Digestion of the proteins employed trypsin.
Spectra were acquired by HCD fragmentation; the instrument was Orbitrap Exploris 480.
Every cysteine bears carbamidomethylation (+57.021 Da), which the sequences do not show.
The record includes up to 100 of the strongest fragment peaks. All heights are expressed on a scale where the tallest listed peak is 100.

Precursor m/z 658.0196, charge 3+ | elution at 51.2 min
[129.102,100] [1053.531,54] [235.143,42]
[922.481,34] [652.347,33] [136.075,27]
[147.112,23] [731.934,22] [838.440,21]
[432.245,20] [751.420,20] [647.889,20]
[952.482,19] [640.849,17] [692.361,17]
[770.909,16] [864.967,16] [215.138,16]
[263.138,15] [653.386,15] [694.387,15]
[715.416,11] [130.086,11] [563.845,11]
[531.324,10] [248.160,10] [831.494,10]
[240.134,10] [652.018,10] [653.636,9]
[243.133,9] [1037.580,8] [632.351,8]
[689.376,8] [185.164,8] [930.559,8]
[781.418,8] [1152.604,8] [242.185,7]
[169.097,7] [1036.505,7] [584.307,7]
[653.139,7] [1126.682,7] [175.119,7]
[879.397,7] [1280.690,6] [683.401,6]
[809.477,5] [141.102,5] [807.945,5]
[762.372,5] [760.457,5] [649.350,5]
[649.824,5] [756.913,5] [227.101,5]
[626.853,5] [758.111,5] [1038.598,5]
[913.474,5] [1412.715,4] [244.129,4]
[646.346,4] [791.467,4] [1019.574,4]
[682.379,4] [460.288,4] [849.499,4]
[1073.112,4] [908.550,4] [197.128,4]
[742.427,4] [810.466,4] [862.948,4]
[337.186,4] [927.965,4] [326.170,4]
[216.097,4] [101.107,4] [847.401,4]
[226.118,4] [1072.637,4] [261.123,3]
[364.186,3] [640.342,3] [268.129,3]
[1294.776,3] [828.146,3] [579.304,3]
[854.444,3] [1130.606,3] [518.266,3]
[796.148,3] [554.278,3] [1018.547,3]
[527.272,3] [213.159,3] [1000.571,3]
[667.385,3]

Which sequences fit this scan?
KDNLNTRPEVIPYPSTK [0.99]

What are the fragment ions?
147.112 is y1, 248.160 is y2, 432.245 is y4, 692.361 is y6, 1130.606 is y10, 694.387 is y12^2+, 807.945 is y14^2+, 864.967 is y15^2+, 922.481 is y16^2+, 244.129 is b2, 584.307 is b10^2+, 1280.690 is b11, 640.849 is b11^2+, 689.376 is b12^2+, 770.909 is b13^2+, 862.948 is b15^2+, 913.474 is b16^2+, 129.102 is y1-H2O, 130.086 is y1-NH3, 226.118 is b2-H2O, 227.101 is b2-NH3, 854.444 is b15-NH3^2+, 101.107 is a1, 652.018 is prec-H2O^3+, 652.347 is prec-NH3^3+, 326.170 is PEV internal, 136.075 is immonium Y
Probable second peptide in the scan: YVTNGSYAATLR (2+), giving 175.119 is y1, 263.138 is b2, 364.186 is b3, 460.288 is y4, 531.324 is y5, 781.418 is y7, 838.440 is y8, 952.482 is y9, 1053.531 is y10, 1152.604 is y11